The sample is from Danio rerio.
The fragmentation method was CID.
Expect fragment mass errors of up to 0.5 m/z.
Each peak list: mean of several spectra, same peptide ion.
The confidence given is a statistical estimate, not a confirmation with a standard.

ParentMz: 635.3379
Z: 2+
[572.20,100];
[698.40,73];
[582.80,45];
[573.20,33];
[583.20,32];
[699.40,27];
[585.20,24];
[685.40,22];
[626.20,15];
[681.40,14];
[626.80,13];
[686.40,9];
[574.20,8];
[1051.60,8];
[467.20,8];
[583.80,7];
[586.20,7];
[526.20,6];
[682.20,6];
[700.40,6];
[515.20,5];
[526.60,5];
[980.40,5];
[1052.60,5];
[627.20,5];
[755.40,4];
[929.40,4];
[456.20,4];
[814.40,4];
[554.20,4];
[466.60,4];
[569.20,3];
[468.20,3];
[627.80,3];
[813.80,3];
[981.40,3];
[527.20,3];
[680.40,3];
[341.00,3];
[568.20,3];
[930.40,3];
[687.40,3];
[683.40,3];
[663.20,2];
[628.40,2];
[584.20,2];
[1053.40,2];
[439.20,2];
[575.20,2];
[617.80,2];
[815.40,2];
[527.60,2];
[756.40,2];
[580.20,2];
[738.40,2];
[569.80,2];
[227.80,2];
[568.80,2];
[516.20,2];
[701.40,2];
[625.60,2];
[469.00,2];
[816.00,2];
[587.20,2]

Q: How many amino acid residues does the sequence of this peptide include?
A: Residues: 12.

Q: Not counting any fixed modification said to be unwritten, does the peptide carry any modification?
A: Modifications to report: none.

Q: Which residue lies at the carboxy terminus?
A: Serine, written S.

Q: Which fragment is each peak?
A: 515.20 y5, 572.20 y6 +G, 685.40 y7 +I, 814.40 y8 +E, 929.40 y9 +D, 456.20 b4, 585.20 b5 +E, 698.40 b6 +I, 755.40 b7 +G, 980.40 b9 +PQ, 1051.60 b10 +A, 554.20 y6-H2O, 439.20 b4-NH3, 568.20 b5-NH3, 681.40 b6-NH3, 626.20 parent-H2O(2+), 516.20 y5 13C, 573.20 y6 13C, 586.20 b5 13C, 686.40 y7 13C, 699.40 b6 13C, 756.40 b7 13C, 815.40 y8 13C, 930.40 y9 13C, 981.40 b9 13C, 1052.60 b10 13C

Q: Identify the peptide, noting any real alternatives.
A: {"LNIDEIGPQALS": "high"}

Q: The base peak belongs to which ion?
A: m/z 572.20 is y6: the last 6 residues (GPQALS), charge 1+.

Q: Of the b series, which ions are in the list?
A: b4, b5, b6, b7, b9 and b10.